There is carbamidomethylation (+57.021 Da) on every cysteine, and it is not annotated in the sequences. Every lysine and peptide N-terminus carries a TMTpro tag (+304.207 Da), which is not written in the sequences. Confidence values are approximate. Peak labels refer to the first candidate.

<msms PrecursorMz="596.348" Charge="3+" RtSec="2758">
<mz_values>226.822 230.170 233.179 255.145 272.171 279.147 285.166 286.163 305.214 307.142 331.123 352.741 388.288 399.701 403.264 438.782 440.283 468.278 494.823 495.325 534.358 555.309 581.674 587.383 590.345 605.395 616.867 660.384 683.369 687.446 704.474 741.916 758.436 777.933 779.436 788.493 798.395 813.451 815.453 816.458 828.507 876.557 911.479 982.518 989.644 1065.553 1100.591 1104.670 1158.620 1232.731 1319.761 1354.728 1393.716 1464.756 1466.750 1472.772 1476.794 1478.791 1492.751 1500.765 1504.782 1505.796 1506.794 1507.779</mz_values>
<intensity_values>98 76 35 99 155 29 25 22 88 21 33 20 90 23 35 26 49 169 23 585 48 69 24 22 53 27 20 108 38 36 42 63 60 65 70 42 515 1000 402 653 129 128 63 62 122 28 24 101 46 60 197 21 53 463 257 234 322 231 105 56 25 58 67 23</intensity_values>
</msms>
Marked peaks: 255.145 -> y2-NH3 | 272.171 -> y2 | 305.214 -> whole tag | 331.123 -> internal-SQD | 352.741 -> y3++ | 403.264 -> y4++ | 438.782 -> y5++ | 440.283 -> a1 | 468.278 -> b1 | 495.325 -> y6++ | 555.309 -> b2 | 587.383 -> internal-ATK-H2O | 590.345 -> precursor-H2O+++ | 605.395 -> internal-ATK | 616.867 -> y8++ | 660.384 -> y9++ | 683.369 -> b3 | 687.446 -> y3-NH3 | 704.474 -> y3 | 758.436 -> b8++ | 788.493 -> y4-NH3 | 798.395 -> b4 | 876.557 -> y5 | 911.479 -> b5 | 982.518 -> b6 | 989.644 -> y6 | 1065.553 -> b7-H2O | 1104.670 -> y7 | 1232.731 -> y8 | 1319.761 -> y9
Candidate: YSQDLATKPR, probability 99%
Modified residues: only the fixed ones
Chemical formula: C67[13C]14H133N17[15N]4O23
Calculated monoisotopic mass: 1786.0234 Da
Share of listed intensity explained: 38%
Backbone bonds with an ion: 8 of 9
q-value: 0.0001
Measured neutral mass: 1786.022 Da
Order not fixed by the main ion series: P9-R10

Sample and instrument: The proteins had been digested by trypsin. For these measurements the instrument was Orbitrap Fusion Lumos.